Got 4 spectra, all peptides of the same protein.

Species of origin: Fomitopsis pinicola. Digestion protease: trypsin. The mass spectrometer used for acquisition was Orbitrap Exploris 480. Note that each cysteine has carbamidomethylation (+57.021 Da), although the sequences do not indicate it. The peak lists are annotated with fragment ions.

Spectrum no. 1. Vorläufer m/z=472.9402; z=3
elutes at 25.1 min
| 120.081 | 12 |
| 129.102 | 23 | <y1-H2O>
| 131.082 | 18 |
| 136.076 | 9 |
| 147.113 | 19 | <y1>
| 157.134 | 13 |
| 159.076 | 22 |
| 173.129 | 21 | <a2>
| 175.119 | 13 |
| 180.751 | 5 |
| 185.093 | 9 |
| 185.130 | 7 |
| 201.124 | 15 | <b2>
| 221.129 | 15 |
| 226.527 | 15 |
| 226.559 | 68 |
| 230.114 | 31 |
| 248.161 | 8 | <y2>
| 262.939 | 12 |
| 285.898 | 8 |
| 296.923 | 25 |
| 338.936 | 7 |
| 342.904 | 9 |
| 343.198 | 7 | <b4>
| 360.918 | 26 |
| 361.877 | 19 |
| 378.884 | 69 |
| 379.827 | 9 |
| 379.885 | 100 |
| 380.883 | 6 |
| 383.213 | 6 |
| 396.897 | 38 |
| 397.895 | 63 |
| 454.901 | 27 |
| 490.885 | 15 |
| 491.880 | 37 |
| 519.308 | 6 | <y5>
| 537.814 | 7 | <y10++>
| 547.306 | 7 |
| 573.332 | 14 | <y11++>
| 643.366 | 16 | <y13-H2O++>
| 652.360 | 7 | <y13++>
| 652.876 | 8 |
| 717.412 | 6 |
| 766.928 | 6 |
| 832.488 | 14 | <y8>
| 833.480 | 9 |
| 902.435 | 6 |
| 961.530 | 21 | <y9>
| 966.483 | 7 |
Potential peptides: {"ISAALEANKASITK": 0.99}

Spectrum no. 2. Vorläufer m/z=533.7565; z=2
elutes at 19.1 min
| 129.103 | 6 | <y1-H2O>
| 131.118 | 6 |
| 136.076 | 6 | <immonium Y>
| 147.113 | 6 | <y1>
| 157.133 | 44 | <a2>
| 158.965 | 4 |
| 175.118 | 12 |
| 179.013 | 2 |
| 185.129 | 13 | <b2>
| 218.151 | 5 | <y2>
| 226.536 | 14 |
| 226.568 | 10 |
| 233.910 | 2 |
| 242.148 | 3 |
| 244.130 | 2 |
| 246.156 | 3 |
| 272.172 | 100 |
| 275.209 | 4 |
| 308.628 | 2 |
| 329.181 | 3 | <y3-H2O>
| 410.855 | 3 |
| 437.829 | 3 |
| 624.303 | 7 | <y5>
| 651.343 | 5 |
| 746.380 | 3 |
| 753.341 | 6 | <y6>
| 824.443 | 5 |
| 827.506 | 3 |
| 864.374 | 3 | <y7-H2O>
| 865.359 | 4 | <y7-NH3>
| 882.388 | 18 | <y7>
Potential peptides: {"ALEEYNEAK": 0.99}

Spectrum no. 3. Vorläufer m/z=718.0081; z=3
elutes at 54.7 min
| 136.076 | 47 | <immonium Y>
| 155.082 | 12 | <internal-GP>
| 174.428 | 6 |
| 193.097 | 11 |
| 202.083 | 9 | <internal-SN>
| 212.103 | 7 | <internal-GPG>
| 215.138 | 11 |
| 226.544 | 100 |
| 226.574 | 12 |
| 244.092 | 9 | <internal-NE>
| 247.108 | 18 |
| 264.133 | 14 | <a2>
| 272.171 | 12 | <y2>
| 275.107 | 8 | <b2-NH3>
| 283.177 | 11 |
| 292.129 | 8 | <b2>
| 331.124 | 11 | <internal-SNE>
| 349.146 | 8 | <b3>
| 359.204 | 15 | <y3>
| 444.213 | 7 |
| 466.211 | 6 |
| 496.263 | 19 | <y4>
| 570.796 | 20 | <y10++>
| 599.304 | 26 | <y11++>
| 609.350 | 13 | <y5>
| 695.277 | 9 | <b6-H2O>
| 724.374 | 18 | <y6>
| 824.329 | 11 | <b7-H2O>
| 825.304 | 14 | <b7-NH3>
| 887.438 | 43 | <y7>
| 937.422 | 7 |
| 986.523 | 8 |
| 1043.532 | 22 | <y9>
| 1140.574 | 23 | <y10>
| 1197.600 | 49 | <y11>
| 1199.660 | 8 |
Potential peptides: {"QYGYSNEIGPGVYDIHSPR": 0.99}

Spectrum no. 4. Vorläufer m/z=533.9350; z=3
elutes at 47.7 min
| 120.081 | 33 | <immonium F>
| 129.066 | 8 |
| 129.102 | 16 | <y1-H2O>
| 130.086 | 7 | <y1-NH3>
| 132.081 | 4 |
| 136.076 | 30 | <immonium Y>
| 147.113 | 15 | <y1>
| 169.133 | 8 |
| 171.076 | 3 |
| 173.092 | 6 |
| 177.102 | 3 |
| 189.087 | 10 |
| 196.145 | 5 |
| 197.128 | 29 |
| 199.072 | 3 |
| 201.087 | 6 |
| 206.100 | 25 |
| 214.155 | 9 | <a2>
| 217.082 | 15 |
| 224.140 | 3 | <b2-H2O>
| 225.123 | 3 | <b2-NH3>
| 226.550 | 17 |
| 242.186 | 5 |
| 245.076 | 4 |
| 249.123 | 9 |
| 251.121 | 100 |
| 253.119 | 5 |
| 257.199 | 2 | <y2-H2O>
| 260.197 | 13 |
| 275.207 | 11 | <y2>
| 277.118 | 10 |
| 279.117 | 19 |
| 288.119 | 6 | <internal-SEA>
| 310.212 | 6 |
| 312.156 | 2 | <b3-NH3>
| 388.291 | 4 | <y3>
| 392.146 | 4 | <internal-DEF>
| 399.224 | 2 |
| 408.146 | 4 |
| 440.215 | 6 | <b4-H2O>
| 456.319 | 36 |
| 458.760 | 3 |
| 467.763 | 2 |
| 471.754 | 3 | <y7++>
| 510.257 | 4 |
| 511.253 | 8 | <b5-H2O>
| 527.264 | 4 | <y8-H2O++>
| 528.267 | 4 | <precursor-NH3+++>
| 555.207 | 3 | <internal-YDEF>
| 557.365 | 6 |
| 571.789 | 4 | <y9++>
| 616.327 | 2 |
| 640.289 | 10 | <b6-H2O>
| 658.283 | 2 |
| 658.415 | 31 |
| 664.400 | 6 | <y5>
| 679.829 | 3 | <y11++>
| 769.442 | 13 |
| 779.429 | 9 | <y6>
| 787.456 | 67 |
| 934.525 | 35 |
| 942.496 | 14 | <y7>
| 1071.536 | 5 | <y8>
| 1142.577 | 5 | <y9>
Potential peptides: {"QISEAEYDEFIKK": 0.99}
Apparently also in the isolation window: MFETTPVIK/2 at m/z 533.29, with 260.197 -> y2 | 279.117 -> b2 | 456.319 -> y4 | 557.365 -> y5 | 658.415 -> y6 | 787.456 -> y7 | 934.525 -> y8

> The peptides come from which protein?
5-methyltetrahydropteroyltriglutamate--homocysteine S-methyltransferase (FOMPIDRAFT_1022298, S8EFF6, Fomitopsis schrenkii).

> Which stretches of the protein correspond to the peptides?
ALEEYNEAK (141-149), ISAALEANKASITK (377-390), QISEAEYDEFIKK (461-473), QYGYSNEIGPGVYDIHSPR (689-707).

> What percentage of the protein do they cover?
That is 55 of 765 residues, so 7%.